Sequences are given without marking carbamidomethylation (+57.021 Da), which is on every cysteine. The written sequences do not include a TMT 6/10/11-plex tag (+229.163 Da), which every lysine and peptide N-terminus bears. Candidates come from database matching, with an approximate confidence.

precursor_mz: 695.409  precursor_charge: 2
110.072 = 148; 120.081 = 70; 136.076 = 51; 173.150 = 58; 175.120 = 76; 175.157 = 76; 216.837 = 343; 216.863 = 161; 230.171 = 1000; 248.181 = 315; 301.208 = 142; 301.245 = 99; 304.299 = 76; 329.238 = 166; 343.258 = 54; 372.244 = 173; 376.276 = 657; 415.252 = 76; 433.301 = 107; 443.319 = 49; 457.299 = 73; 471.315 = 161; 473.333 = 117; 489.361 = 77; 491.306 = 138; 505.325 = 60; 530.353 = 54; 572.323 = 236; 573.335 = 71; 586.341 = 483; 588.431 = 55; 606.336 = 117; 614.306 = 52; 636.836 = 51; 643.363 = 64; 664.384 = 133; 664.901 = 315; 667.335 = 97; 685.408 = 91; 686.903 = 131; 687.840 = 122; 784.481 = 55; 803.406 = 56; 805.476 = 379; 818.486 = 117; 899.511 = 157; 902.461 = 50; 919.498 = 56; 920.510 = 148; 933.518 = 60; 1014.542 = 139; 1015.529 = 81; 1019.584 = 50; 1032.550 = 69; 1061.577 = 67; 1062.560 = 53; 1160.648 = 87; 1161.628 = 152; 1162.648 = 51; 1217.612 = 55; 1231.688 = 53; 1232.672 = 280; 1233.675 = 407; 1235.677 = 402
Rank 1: VQDLVDDK
Reliability: 90%
Mods: only the fixed ones
Elemental formula: C55[13C]8H106N12[15N]2O20
Intensity explained: 34%
Cleavages seen: 7 of 7
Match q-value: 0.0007
From protein: NPR2-like, GATOR1 complex subunit (Nprl2, A0A8I5Y165)
Protein positions: 251-258
Stretches of unproven order: none
Fragment matches:
110.072 = 148 unknown; 120.081 = 70 unknown; 136.076 = 51 unknown; 173.150 = 58 unknown; 175.120 = 76 unknown; 175.157 = 76 unknown; 216.837 = 343 unknown; 216.863 = 161 unknown; 230.171 = 1000 tag ion; 248.181 = 315 unknown; 301.208 = 142 unknown; 301.245 = 99 a1; 304.299 = 76 unknown; 329.238 = 166 b1; 343.258 = 54 unknown; 372.244 = 173 unknown; 376.276 = 657 y1; 415.252 = 76 unknown; 433.301 = 107 unknown; 443.319 = 49 unknown; 457.299 = 73 b2; 471.315 = 161 unknown; 473.333 = 117 unknown; 489.361 = 77 unknown; 491.306 = 138 y2; 505.325 = 60 unknown; 530.353 = 54 unknown; 572.323 = 236 b3; 573.335 = 71 unknown; 586.341 = 483 unknown; 588.431 = 55 unknown; 606.336 = 117 y3; 614.306 = 52 unknown; 636.836 = 51 unknown; 643.363 = 64 unknown; 664.384 = 133 unknown; 664.901 = 315 unknown; 667.335 = 97 unknown; 685.408 = 91 b4; 686.903 = 131 precursor-NH3²⁺; 687.840 = 122 unknown; 784.481 = 55 b5; 803.406 = 56 unknown; 805.476 = 379 unknown; 818.486 = 117 y5; 899.511 = 157 b6; 902.461 = 50 unknown; 919.498 = 56 unknown; 920.510 = 148 unknown; 933.518 = 60 y6; 1014.542 = 139 b7; 1015.529 = 81 unknown; 1019.584 = 50 unknown; 1032.550 = 69 unknown; 1061.577 = 67 y7; 1062.560 = 53 unknown; 1160.648 = 87 unknown; 1161.628 = 152 unknown; 1162.648 = 51 unknown; 1217.612 = 55 unknown; 1231.688 = 53 unknown; 1232.672 = 280 unknown; 1233.675 = 407 unknown; 1235.677 = 402 unknown

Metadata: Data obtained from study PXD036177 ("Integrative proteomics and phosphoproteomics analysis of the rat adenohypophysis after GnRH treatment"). The sample originates from Rattus norvegicus. The sample: material: adenohypophysis; multiplexed conditions: negative control and GnRH (gonadorelin) treated. Digestion enzyme: trypsin. Mass spectrometer Q Exactive HF, fragmentation HCD.